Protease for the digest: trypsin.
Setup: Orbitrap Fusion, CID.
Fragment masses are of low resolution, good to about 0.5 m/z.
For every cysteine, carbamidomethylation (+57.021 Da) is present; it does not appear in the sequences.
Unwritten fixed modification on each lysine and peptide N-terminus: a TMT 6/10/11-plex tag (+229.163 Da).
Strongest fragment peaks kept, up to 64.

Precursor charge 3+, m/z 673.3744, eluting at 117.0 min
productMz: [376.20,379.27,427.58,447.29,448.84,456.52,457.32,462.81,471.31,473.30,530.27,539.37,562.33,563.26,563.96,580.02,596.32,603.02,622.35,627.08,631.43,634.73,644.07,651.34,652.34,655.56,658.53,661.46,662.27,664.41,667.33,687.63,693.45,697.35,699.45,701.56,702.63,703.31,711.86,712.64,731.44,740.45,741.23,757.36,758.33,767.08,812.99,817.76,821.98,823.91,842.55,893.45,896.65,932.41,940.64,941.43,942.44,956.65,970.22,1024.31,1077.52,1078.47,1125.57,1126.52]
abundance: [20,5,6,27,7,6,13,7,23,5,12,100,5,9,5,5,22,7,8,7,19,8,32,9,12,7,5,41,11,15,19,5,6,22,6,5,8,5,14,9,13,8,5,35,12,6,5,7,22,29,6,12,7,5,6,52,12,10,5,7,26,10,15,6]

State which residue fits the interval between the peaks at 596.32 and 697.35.
The two peaks differ by 101.03; this matches threonine (T), residue mass 101.05.

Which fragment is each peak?
376.20 = y1+, 447.29 = y6++, 457.32 = b2+, 471.31 = b6++, 530.27 = y8-H2O++, 539.37 = y2+ or y8++, 563.26 = b8++, 596.32 = y3+, 631.43 = y10++, 652.34 = b10-H2O++, 661.46 = b10++, 667.33 = precursor-H2O+++, 697.35 = y4+, 711.86 = b11++, 731.44 = b12-H2O++, 757.36 = b4+, 758.33 = b4+ isotope, 821.98 = b13++, 893.45 = y6+, 941.43 = b6+, 942.44 = b6+ isotope, 1077.52 = y8+, 1078.47 = y8+ isotope, 1125.57 = b8+, 1126.52 = b8+ isotope

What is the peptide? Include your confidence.
LNWNPSPSPVTGYK, probability 99%

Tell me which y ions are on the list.
y1, y3, y4, y6, y8 and y10.

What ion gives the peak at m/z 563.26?
For m/z 563.26, the assignment is b8++: the first 8 residues (LNWNPSPS), charge 2+.

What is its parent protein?
Collagen alpha-1(XII) chain (COL12A1, Q99715), residues 352 to 365.

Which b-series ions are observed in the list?
b2, b4, b6, b8, b10, b11 and b13.